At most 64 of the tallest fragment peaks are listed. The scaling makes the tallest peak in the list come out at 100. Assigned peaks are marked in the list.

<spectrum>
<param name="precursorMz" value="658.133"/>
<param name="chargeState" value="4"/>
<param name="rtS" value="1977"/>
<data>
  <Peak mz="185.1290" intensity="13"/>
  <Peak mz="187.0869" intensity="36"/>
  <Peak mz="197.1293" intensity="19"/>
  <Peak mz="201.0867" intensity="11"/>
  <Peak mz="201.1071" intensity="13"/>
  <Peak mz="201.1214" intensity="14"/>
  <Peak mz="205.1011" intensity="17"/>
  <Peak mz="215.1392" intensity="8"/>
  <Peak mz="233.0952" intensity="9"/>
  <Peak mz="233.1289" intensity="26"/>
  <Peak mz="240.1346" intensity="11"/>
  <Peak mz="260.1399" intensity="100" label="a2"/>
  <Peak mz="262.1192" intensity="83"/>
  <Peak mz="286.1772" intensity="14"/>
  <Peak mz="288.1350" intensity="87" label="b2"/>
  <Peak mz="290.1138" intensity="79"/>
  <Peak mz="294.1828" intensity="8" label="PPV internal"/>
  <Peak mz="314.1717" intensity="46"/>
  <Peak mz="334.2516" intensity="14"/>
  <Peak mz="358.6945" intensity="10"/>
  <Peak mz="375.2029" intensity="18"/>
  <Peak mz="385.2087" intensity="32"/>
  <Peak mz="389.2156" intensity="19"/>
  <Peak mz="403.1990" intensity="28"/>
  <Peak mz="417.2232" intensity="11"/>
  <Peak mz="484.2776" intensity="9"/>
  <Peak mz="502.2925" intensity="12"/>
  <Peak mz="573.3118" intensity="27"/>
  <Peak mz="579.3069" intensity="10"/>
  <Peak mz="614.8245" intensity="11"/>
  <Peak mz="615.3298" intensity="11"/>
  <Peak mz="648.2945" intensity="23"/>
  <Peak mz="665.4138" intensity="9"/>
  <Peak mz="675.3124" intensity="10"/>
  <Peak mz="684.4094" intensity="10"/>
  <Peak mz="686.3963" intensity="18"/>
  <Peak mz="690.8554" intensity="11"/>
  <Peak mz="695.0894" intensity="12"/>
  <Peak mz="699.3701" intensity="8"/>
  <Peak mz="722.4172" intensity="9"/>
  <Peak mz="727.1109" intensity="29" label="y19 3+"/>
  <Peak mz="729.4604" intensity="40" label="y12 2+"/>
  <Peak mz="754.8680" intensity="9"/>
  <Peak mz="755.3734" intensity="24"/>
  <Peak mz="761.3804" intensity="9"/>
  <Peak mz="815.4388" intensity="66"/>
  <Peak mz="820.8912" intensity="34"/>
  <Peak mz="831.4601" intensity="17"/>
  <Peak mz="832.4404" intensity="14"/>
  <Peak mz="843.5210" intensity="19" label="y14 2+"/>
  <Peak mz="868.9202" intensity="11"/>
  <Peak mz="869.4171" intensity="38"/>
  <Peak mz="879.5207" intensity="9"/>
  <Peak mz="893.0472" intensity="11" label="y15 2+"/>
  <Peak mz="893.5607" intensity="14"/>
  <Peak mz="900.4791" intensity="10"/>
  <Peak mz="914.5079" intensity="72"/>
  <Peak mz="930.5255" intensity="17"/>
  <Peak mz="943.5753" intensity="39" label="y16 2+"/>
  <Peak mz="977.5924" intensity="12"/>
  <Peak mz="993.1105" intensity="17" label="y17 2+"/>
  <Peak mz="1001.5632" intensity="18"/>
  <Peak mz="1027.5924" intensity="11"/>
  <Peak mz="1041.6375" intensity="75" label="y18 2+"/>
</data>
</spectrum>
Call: TWYPPVTVIDFKVRPGRPFLIK, strong
Modifications: none
Theoretical neutral mass: 2628.4944 Da
Explained intensity: 28%
Bonds covered: 8 of 21
Protein: EfeO-type cupredoxin-like domain-containing protein (NITMOv2_4492, A0A0K2GIV1)
Measured neutral mass: 2628.503 Da
Order taken from the database: T1-W2, I9-D10, F11-K22

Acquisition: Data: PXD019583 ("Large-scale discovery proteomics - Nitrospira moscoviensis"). Organism of origin: Nitrospira moscoviensis. Recorded for this sample: strain: M-1; genome: NZ_CP011801.1; material: cells; medium: NOB mineral salts medium with nitrite; setting: membrane bioreactor, steady state; extract: membrane protein fraction (DDM solubilised). Peptides were generated by digestion with trypsin. Measurements were performed with Q Exactive as the instrument.